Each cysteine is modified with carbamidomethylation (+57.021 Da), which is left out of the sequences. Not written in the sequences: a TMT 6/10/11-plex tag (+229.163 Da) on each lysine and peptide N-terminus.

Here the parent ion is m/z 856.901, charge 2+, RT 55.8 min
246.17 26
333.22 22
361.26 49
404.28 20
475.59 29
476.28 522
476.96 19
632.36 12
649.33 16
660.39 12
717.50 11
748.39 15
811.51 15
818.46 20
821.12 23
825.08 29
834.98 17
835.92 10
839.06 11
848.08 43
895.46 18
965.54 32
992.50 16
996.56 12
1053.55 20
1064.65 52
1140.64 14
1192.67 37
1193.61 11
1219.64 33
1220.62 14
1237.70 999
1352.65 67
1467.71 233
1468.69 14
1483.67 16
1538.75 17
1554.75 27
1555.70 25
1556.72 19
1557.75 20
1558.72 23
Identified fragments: 246.17 -> y_2, 333.22 -> a_1, 476.28 -> b_2, 649.33 -> y_5, 660.39 -> b_4, 818.46 -> b_6, 848.08 -> p-H2O++, 965.54 -> b_7, 1053.55 -> y_9, 1064.65 -> b_8, 1192.67 -> b_9, 1193.61 -> b_9 isotope, 1219.64 -> y_11-H2O, 1237.70 -> y_11, 1467.71 -> b_11, 1468.69 -> b_11 isotope, 1538.75 -> b_12
Rank 1: MDPSGTFVQCDAR - high, 99%
PTMs: only the fixed ones | Formula: C68[13C]4H114N19[15N]O24S2 | Matched intensity: 80% | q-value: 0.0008 | Protein match: Proteasome subunit alpha type-5 (PSMA5, P28066) | Protein positions: 156-168 | Measured neutral mass: 1711.787 Da | Stretches of unproven order: M1-D2, P3-S4, G5-T6, C10-D11

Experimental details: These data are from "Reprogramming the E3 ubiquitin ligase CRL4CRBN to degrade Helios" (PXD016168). The origin of the sample is Homo sapiens. Sample details: run type: fraction series; strain: Jurkat; material: cells; health: T-cell acute lymphoblastic leukemia cell line; time: 4 hours; tmt channels: vehicle (DMSO) x3, ALV1 1 µM, ALV2 1 µM; fraction: 23. Proteins were cut into peptides with trypsin. Mass spectrometer: Orbitrap Fusion Lumos. Fragmentation method: CID. Low-resolution MS/MS; allow 0.5 m/z on fragment masses.